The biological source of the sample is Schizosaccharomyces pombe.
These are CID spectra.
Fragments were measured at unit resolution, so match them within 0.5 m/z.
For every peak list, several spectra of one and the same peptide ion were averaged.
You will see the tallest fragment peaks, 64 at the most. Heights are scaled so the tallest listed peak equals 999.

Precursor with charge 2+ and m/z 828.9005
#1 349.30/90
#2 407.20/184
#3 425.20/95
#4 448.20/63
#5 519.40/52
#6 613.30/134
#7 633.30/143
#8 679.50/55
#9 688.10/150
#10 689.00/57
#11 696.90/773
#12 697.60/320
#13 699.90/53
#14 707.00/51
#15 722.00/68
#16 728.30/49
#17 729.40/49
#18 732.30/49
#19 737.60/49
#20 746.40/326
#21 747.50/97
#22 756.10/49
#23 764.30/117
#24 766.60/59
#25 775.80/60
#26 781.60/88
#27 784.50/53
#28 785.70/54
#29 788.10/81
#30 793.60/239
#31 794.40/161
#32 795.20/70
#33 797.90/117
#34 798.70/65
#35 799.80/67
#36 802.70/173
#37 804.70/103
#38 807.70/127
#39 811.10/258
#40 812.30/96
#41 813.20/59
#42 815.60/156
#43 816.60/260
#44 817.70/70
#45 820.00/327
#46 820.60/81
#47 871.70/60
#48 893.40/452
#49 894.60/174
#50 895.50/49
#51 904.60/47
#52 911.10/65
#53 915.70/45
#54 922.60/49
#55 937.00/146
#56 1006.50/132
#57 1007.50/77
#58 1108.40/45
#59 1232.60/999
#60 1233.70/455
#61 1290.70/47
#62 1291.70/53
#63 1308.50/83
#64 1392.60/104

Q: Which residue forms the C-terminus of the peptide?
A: K, lysine.

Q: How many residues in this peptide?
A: Number of residues: 14.

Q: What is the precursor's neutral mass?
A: First m/z − 1.00728, then × 2: 1655.786 Da.

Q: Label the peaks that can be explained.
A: 349.30 = y3, 448.20 = y4, 519.40 = y5, 633.30 = y6, 746.40 = y7, 893.40 = y8, 1006.50 = y9, 1232.60 = y11, 1392.60 = y12, 696.90 = y12 2+, 425.20 = b3, 764.30 = b6, 1308.50 = b11, 728.30 = y7-H2O, 407.20 = b3-H2O, 1290.70 = b11-H2O, 1291.70 = b11-NH3, 820.00 = precursor-H2O 2+, 894.60 = y8 isotope, 1007.50 = y9 isotope, 1233.70 = y11 isotope

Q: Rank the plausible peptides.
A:
* YTC(cam)PEIFLNAVSDK, 0.99

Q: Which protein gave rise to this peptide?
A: Dynamin-like GTPase msp1, mitochondrial (msp1, P87320), residues 809 to 822.

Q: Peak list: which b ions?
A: b3, b6 and b11.

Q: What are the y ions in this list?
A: y3, y4, y5, y6, y7, y8, y9, y11 and y12.